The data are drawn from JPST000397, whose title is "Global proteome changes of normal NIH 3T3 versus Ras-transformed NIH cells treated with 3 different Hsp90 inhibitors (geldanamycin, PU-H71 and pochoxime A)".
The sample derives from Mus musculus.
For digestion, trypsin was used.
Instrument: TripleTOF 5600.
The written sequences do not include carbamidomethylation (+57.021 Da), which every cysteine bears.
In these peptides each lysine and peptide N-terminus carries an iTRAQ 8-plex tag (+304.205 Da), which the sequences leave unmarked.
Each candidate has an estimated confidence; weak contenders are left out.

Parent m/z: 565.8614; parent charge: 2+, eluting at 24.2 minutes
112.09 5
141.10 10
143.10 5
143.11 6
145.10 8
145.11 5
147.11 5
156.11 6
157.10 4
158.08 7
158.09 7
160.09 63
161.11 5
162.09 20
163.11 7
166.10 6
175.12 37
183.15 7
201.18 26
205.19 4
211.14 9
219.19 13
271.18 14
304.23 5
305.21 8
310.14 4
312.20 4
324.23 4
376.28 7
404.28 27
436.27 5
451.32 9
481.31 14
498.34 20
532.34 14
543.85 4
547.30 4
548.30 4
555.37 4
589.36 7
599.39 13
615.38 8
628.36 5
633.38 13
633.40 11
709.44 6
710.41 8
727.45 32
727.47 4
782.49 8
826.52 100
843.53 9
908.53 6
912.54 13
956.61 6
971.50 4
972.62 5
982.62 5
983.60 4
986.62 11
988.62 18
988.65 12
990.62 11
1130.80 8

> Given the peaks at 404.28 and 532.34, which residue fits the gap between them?
The step is 128.06; glutamine (Q) has residue mass 128.06 and matches it.

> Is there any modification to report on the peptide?
None.

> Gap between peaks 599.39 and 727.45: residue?
The gap is 128.06, which matches glutamine (Q), residue mass 128.06.

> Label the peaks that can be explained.
175.12 [y1] | 727.45 [y6] | 404.28 [b1] | 498.34 [y4] | 271.18 [y2-NH3] | 532.34 [b2] | 481.31 [y4-NH3] | 599.39 [y5] | 633.38 [b3] | 843.53 [b5] | 710.41 [y6-NH3] | 305.21 [intact tag] | 615.38 [b3-H2O] | 376.28 [a1] | 158.09 [y1-NH3] | 709.44 [y6-H2O] | 956.61 [b6] | 112.09 [immonium R-NH3] | 324.23 [PLL internal]

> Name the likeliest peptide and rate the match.
VQTPLLR
ID confidence: fairly confident, 95%